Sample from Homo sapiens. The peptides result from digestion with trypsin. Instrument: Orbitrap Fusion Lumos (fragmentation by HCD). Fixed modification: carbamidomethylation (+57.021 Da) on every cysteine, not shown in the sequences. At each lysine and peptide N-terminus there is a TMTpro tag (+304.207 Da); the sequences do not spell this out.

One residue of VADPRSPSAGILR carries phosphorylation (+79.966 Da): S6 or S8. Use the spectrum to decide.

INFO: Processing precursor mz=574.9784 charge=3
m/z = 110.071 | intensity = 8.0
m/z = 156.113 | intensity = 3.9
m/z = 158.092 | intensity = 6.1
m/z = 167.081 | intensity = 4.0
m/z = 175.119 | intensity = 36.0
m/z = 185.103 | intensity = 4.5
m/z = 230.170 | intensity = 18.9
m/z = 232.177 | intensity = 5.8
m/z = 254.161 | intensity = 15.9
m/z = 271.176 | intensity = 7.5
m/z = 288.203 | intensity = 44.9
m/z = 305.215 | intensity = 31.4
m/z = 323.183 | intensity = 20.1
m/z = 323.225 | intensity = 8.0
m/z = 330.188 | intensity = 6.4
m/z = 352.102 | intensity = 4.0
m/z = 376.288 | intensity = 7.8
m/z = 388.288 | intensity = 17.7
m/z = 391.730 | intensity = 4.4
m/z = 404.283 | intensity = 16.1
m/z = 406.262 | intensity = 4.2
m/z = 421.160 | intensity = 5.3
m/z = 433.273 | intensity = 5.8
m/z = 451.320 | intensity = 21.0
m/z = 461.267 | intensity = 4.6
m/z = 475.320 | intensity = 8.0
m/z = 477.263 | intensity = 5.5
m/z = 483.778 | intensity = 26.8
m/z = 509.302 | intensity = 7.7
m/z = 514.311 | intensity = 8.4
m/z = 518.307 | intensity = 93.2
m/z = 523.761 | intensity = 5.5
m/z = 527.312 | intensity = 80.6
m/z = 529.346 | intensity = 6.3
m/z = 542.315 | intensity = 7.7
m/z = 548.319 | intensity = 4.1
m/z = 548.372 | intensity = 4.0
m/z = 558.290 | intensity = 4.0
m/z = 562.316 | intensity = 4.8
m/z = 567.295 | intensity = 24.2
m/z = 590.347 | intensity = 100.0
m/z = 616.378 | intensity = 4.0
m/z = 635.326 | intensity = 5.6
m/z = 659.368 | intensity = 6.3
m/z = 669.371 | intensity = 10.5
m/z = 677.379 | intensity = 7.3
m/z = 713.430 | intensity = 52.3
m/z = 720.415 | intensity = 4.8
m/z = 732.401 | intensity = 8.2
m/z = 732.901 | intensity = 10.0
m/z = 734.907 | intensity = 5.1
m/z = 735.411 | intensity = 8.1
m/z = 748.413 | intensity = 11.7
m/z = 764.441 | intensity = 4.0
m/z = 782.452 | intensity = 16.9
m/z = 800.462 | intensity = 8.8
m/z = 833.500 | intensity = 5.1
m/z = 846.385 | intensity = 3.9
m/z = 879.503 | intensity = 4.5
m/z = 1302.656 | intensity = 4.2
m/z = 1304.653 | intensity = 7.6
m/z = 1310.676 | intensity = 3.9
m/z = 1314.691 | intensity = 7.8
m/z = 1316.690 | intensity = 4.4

Assigned site S6: VADPRS[Phospho]PSAGILR. The fragment evidence, y6 at 616.378 and y7 at 713.430, agrees with S6 but not with S8.

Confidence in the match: 0.99
Identified fragments: 158.09 (y1-NH3) | 175.12 (y1) | 254.16 (internal PR) | 271.18 (y2-NH3) | 288.20 (y2) | 305.22 (intact tag) | 376.29 (a1) | 391.73 (y8-H3PO4²⁺) | 404.28 (b1) | 421.16 (internal PRS[Phospho]) | 475.32 (b2) | 518.31 (y10-H3PO4²⁺) | 529.35 (y5) | 542.32 (parent-H3PO4³⁺) | 558.29 (y10-H2O²⁺) | 567.30 (y10²⁺) | 590.35 (b3) | 616.38 (y6) | 713.43 (y7) | 782.45 (y8-H3PO4)